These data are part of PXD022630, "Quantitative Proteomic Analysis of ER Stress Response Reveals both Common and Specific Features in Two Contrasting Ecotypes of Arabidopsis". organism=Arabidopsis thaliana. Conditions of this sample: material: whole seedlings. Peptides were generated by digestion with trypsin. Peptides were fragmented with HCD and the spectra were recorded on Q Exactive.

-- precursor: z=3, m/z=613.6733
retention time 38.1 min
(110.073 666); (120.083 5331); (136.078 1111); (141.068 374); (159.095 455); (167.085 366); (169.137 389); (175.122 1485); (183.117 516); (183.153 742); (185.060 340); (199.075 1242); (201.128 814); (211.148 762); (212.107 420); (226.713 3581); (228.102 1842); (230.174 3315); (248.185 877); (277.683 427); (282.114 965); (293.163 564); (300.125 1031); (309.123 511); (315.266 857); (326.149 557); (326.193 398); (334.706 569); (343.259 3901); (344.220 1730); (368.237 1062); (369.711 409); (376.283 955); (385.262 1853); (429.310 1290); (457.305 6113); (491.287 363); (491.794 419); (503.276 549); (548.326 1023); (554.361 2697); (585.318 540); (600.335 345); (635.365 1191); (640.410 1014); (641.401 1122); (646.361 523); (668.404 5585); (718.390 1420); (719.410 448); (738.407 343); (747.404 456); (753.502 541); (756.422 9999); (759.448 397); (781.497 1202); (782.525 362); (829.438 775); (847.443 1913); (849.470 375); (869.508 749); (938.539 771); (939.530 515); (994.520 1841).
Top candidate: (tmt)-LPNNLFEM(ox)SYPLR (99%)
Chemical formula: C81[13C]4H132N19[15N]O23S; Theoretical neutral mass: 1837.9599 Da; Share of listed intensity explained: 44%; Residues whose order the peaks leave open: P2-N3, F6-M8, P11-L12
Explained peaks:
y1 175.122
y3 385.262
y4 548.326
y5 635.365
b1 343.259
b3 554.361
b4 668.404
b5 781.497
y3-NH3 368.237
y6-CH4SO 718.390
y7-CH4SO 847.443
y8-CH4SO 994.520
a1 315.266
a4 640.410
a5 753.502
internal PNN 326.149
Imm-F 120.083
Imm-Y 136.078
tag ion 230.174